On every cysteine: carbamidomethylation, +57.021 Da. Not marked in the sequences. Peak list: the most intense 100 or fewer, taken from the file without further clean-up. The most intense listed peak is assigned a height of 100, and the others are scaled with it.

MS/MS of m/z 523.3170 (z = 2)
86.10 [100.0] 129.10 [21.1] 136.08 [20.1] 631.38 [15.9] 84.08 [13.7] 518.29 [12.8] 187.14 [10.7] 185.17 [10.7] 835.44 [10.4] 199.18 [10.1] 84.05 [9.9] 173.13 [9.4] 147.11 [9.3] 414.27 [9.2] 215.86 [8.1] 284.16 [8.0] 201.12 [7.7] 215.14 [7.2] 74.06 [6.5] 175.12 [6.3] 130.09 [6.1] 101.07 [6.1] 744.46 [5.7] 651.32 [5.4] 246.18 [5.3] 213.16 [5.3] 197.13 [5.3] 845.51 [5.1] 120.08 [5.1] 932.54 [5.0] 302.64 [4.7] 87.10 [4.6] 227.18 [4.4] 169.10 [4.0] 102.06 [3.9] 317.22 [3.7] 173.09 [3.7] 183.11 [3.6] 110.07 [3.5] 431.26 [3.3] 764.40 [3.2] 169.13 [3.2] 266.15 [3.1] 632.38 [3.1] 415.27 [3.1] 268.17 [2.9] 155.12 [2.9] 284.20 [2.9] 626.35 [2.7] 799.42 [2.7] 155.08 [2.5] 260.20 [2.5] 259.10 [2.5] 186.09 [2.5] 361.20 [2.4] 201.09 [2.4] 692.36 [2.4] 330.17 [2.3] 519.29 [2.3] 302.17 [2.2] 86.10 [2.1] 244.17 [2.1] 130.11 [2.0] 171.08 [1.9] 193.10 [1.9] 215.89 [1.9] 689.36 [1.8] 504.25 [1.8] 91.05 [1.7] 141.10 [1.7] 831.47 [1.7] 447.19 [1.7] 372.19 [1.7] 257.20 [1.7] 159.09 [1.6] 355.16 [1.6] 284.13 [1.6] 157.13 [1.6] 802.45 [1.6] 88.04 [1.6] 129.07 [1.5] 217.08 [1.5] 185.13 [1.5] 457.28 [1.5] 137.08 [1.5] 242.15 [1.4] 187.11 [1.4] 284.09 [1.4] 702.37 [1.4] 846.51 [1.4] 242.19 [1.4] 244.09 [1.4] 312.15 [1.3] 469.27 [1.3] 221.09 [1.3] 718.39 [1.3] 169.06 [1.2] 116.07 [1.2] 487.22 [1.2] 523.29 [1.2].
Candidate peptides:
#1 LSTLLSNGLK	0.99
Elemental formula: C46H84N12O15 | Error: +1.5 ppm | Matched intensity: 50%
Peak labels:
  86.10 imm(L/I)
  129.10 y1-H2O
  631.38 y6
  84.08 imm(K-NH3)
  518.29 y5
  173.13 a2
  147.11 y1
  284.16 b3-H2O
  201.12 b2
  74.06 imm(T)
  130.09 y1-NH3
  744.46 y7
  845.51 y8
  932.54 y9
  87.10 imm(L/I)+i
  317.22 y3
  183.11 b2-H2O
  431.26 y4
  632.38 y6+i
  260.20 y2
  259.10 int. SNG
  519.29 y5+i
  302.17 b3
  130.11 y1-H2O+i
  372.19 int. LSNG
  242.19 y2-H2O
Apparently also in the isolation window: IVAIFNAGSR [z=2] - y1 175.12, b2 213.16, b3 284.20, y5 504.25, y6 651.32, y7 764.40, y8 835.44

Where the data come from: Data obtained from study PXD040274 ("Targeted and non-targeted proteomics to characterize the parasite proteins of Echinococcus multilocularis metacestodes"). Material from Echinococcus multilocularis was analysed. Sample details: material: metacestode vesicle tissue; method: nanoLC C18, Q Exactive, data-dependent label-free. Peptides were produced with trypsin as the protease. Fragmentation by HCD.